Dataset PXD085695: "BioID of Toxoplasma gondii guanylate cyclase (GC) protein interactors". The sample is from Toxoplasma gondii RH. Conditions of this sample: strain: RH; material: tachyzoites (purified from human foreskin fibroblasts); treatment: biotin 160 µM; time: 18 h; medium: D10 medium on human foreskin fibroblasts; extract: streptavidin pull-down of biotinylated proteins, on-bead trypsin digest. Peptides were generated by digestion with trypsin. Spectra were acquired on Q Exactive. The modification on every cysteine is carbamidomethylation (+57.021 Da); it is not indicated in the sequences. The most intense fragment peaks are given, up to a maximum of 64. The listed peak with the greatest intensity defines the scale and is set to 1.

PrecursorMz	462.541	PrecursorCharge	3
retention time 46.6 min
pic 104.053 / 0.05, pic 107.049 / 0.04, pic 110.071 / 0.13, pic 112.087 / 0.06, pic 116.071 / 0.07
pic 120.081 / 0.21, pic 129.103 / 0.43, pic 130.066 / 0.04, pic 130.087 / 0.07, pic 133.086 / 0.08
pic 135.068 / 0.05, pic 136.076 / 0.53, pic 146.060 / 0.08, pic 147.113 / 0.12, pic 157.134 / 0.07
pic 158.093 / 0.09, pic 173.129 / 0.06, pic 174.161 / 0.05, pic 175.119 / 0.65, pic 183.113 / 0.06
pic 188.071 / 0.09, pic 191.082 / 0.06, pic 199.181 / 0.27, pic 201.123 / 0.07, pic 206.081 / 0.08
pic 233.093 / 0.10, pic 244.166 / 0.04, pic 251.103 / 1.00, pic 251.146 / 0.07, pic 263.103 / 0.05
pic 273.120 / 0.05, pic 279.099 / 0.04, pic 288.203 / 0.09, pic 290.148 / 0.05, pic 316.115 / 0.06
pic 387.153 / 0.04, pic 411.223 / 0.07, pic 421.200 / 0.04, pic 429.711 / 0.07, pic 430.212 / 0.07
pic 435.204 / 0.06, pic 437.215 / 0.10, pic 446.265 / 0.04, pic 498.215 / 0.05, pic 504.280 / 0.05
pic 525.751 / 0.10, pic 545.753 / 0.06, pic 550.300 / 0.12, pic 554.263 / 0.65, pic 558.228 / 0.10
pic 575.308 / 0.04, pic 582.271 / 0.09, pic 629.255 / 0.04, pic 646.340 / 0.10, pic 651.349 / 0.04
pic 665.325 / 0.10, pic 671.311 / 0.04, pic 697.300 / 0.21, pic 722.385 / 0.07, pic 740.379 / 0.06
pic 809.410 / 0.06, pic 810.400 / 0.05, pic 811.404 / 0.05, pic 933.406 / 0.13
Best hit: DYGGGDRDIFDR (99%)
Calculated monoisotopic mass: 1384.6008 Da; Matched intensity: 51%; Bonds covered: 8 of 11; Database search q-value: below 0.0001; From protein: Uncharacterized protein (BN1205_073090, B9PKF2); Protein's organism: Toxoplasma gondii; Neutral mass: 1384.601 Da; Stretches of unproven order: D1-Y2, G4-D6
Assignments: imm(R-NH3) 112.087; imm(F) 120.081; imm(Y) 136.076; y1-NH3 158.093; y1 175.119; a2 251.103; internal FD 263.103; y2-NH3 273.120; b2 279.099; y2 290.148; y6^2+ 411.223; y3 437.215; y9^2+ 525.751; y10-NH3^2+ 545.753; y4 550.300; y10^2+ 554.263; y5 665.325